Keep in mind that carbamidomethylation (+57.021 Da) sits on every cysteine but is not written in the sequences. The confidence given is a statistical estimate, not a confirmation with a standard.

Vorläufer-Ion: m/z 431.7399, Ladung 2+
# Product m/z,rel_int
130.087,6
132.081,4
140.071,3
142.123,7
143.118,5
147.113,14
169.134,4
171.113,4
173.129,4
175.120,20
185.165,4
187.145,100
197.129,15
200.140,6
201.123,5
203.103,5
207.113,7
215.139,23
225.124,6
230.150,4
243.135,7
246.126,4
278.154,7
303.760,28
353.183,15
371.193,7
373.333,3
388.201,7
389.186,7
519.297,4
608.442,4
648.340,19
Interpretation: TIELQMK
ID confidence: 90%
Not ruled out: none
Formula: C37H67N9O12S
Calculated mass: 861.4630 Da
Matched intensity: 66%
Cleavages seen: 4 of 6
Precursor neutral mass: 861.465 Da
Fragment assignments:
- 130.09: y1-17
- 147.11: y1
- 187.15: a2
- 197.13: b2-18
- 215.14: b2
- 225.12: int IE-18
- 243.14: int IE
- 278.15: y2
- 353.18: int ELQ-18
- 371.19: int ELQ
- 388.20: y3-18
- 389.19: y3-17
- 519.30: y4
- 648.34: y5

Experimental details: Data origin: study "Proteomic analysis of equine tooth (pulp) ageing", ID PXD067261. The sample originates from Equus caballus. Recorded for this sample: material: dental pulp of cheek tooth; extract: guanidine hydrochloride extract. Proteins were subjected to digestion with trypsin. Instrument used: Q Exactive HF.